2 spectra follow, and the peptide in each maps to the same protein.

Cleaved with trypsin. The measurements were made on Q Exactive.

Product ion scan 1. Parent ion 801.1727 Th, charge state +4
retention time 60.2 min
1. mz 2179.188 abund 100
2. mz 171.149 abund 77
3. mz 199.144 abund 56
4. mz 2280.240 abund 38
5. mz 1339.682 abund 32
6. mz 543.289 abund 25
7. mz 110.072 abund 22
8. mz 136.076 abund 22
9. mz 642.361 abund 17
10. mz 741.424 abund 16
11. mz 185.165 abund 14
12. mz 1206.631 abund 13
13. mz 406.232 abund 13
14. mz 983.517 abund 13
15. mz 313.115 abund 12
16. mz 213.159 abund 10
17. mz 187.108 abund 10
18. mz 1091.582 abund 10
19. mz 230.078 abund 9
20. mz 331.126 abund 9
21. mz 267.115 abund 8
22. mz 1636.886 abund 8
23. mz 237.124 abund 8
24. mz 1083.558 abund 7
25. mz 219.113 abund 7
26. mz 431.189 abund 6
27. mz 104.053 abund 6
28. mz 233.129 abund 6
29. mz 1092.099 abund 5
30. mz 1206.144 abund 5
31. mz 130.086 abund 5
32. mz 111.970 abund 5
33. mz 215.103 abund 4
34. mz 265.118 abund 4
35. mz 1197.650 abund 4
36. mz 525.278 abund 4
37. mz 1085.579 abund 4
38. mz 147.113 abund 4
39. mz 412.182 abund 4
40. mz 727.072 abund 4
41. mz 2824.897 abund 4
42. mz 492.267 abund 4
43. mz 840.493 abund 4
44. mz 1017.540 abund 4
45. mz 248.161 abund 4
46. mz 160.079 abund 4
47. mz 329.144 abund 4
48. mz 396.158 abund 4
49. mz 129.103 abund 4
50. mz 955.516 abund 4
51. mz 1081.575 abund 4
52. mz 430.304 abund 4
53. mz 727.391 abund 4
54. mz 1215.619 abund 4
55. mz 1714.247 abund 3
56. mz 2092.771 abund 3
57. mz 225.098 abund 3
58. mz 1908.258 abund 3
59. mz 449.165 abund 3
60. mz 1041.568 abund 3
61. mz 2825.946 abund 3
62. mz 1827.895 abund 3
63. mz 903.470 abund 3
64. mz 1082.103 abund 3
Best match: VVVDNTYMTPYLQRPLDLGADVVVHSATK 0.99
Annotation:
104.053 → immonium M
110.072 → immonium H
129.103 → y1-H2O
130.086 → y1-NH3
136.076 → immonium Y
147.113 → y1
171.149 → a2
187.108 → internal-VD-CO
199.144 → b2
215.103 → internal-VD
225.098 → internal-HS
230.078 → internal-DN
237.124 → internal-TY-CO
248.161 → y2
265.118 → internal-TY
313.115 → internal-DNT-H2O
329.144 → internal-VDN
331.126 → internal-DNT
396.158 → internal-TYM
406.232 → y4
525.278 → y5-H2O
543.289 → y5
642.361 → y6
727.072 → y20 3+
741.424 → y7
840.493 → y8
955.516 → y9
1041.568 → y19 2+
1081.575 → y20-NH3 2+
1206.144 → y22 2+
2179.188 → y20
2280.240 → y21

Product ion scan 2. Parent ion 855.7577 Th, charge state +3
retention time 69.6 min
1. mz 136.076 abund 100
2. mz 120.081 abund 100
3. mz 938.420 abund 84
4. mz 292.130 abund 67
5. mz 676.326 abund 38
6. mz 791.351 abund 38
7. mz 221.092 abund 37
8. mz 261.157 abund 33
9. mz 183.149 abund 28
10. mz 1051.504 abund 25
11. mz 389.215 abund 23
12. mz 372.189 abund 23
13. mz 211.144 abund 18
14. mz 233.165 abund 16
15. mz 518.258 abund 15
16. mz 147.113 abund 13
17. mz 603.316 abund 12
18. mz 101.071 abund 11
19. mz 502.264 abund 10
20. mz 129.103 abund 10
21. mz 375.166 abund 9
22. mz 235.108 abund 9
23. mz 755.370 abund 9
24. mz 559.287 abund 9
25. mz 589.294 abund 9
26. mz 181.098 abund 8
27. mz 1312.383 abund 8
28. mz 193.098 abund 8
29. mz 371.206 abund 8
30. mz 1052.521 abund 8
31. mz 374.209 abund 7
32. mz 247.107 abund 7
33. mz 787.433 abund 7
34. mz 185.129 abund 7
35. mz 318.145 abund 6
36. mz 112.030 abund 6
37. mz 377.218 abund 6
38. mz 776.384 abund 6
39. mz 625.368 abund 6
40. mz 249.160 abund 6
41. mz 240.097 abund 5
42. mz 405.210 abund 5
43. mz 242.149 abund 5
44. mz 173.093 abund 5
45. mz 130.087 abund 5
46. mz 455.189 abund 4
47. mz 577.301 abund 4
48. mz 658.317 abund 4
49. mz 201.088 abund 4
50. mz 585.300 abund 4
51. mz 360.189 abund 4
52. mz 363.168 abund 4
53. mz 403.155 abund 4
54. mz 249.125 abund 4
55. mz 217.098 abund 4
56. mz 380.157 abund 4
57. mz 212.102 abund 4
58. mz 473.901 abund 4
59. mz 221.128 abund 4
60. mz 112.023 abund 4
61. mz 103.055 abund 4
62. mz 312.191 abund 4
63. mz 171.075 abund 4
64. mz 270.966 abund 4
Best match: YGALATPIYQTSTFIFDSAEQGGK 0.99
Annotation:
101.071 → immonium Q
120.081 → immonium F
129.103 → y1-H2O
130.087 → y1-NH3
136.076 → immonium Y
147.113 → y1
173.093 → internal-AT
183.149 → internal-PI-CO
185.129 → internal-AL
193.098 → a2
201.088 → internal-AE
211.144 → internal-PI
221.092 → b2
221.128 → internal-TF-CO
242.149 → internal-GAL
249.125 → internal-TF
261.157 → y3
292.130 → b3
312.191 → internal-TPI
371.206 → y4-H2O
372.189 → y4-NH3
374.209 → internal-PIY
377.218 → a4
389.215 → y4
405.210 → b4
502.264 → internal-PIYQ
518.258 → y5
559.287 → b6-H2O
577.301 → b6
589.294 → y6
603.316 → internal-PIYQT
658.317 → y7-H2O
676.326 → y7
787.433 → b8
791.351 → y8
938.420 → y9
1051.504 → y10

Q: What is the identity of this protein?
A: L-methionine gamma-lyase (megL, S5ZP67, Treponema pedis).

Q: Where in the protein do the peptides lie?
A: YGALATPIYQTSTFIFDSAEQGGK (29-52), VVVDNTYMTPYLQRPLDLGADVVVHSATK (188-216).

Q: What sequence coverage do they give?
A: 13% (53 of 403 residues).